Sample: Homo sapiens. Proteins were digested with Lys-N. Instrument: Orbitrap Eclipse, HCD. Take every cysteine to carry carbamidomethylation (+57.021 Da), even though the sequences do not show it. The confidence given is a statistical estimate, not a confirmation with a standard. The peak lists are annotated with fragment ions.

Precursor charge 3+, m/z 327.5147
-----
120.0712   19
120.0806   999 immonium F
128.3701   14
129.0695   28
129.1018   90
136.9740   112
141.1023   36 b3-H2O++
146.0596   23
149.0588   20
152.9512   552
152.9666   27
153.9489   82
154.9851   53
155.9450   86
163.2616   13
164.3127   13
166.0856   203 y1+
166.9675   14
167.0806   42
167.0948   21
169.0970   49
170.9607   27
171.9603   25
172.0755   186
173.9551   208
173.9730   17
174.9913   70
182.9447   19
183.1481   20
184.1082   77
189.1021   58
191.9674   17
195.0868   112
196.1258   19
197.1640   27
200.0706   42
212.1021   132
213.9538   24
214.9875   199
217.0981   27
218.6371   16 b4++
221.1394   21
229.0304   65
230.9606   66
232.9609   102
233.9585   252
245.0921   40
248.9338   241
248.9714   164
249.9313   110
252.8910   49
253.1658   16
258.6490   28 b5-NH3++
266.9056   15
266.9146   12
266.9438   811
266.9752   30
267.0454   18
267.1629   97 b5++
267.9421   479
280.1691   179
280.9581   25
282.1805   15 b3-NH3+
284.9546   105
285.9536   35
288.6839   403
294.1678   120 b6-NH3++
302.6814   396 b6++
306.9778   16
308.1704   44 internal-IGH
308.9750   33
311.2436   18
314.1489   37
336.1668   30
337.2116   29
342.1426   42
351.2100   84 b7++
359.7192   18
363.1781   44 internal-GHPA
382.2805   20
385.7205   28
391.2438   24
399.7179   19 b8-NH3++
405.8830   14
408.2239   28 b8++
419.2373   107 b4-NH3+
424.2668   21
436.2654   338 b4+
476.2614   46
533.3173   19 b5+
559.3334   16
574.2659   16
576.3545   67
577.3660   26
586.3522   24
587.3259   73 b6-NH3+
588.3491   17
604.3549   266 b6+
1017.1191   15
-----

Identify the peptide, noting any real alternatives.
KIGHPAPNF
Probability correct: 0.99

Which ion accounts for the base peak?
The signal at m/z 120.0806 is annotated immonium F: the immonium ion of phenylalanine.

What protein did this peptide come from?
Peroxiredoxin-1 (PRDX1, Q06830), residues 7 to 15.

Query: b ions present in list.
b4, b5, b6, b7 and b8.

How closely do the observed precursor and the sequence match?
The deviation from the calculated m/z of 327.5153 is -1.7 ppm.